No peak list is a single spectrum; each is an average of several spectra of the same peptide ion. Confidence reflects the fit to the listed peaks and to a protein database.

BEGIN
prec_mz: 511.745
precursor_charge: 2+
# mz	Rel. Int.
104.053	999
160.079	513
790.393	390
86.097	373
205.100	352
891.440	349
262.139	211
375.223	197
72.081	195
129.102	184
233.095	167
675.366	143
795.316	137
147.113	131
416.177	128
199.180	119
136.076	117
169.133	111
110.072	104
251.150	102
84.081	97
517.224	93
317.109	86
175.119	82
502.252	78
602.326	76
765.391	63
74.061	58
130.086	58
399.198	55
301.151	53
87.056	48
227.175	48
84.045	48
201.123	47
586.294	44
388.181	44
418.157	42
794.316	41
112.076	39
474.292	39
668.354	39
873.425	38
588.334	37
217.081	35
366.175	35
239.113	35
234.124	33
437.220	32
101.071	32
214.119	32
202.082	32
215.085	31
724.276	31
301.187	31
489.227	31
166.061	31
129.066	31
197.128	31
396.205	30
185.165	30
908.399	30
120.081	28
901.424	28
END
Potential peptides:
1. MTDSNVIDK (confidence 99%)
Molecular formula: C41H71N11O17S
Intensity explained: 65%
Bond coverage: 8 of 8
From protein: ATP synthase subunit beta (atpD, P0ABB4)
Order not fixed by the main ion series: none
Matched peaks: 72.08 [V immonium], 74.06 [T immonium], 84.08 [K-NH3 immonium], 86.10 [L/I immonium], 87.06 [N immonium], 104.05 [M immonium], 129.10 [y1-H2O+], 130.09 [y1-NH3+], 147.11 [y1+], 202.08 [int. SN], 205.10 [a2+], 214.12 [int. NV], 215.09 [b2-H2O+], 217.08 [int. TD], 233.10 [b2+], 262.14 [y2+], 301.15 [int. SNV], 317.11 [int. DSN], 375.22 [y3+], 416.18 [int. DSNV], 418.16 [int. TDSN], 437.22 [y8-H2O++], 474.29 [y4+], 588.33 [y5+], 675.37 [y6+], 790.39 [y7+], 873.43 [y8-H2O+], 891.44 [y8+]

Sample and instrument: Source organism: Escherichia coli. Fragmentation used: HCD.